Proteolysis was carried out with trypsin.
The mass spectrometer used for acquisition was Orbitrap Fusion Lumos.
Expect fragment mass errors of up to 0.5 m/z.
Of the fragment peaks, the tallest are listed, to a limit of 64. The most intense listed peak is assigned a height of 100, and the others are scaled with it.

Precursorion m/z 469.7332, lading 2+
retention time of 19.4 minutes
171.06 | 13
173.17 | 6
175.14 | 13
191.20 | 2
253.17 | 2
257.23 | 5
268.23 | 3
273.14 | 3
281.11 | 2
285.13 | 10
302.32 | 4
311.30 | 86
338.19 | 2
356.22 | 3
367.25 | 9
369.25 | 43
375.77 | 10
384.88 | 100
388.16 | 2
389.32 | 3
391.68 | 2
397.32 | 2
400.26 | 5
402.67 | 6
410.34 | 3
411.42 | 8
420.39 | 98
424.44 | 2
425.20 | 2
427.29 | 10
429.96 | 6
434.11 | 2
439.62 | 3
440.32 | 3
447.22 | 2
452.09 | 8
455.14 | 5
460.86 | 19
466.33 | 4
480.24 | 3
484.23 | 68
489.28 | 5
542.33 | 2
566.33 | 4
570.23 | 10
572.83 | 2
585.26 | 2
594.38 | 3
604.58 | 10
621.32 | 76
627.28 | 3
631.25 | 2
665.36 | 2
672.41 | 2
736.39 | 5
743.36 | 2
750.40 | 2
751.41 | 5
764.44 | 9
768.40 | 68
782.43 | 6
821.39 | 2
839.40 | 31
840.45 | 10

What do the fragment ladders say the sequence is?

Given a precursor m/z of 469.7332 and a charge of 2+, the neutral mass equals 937.452 Da.

y series, C-terminal end first, starting from the mass of water plus a proton (19.018):
y1 175.14: +156.12 = R
y3 369.25: +194.11 = a gap (could be G + H, or P + P, in either order)
y4 484.23: +114.98 = D
y5 621.32: +137.09 = H
y6 768.40: +147.08 = F
y7 839.40: +71.00 = A
Last y -> MH+ (whole peptide): 99.06 = V

The b series is read from the N-terminus and starts from a proton (1.007):
b2 171.06: +170.05 = a gap (could be A + V, or G + L/I, in either order)
b 570.23: +399.17 = unidentified residues
b 627.28: +57.05 = G
b 764.44: +137.16 = H
From the last b ion to the whole peptide (MH+ - H2O): 156.01 = R

Match = VAFHDGHR, mass (calc.) = 937.452 Da.

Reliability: very high
Matched peaks: b2 171.06, y1 175.14, y5²⁺ 311.30, y3 369.25, y6-H2O²⁺ 375.77, y6²⁺ 384.88, y7²⁺ 420.39, a4 427.29, p-H2O²⁺ 460.86, y4-H2O 466.33, y4 484.23, a5 542.33, b5 570.23, y5 621.32, b6 627.28, a7 736.39, y6-H2O 750.40, y6-NH3 751.41, b7 764.44, y6 768.40, y7-H2O 821.39, y7 839.40, y7+i 840.45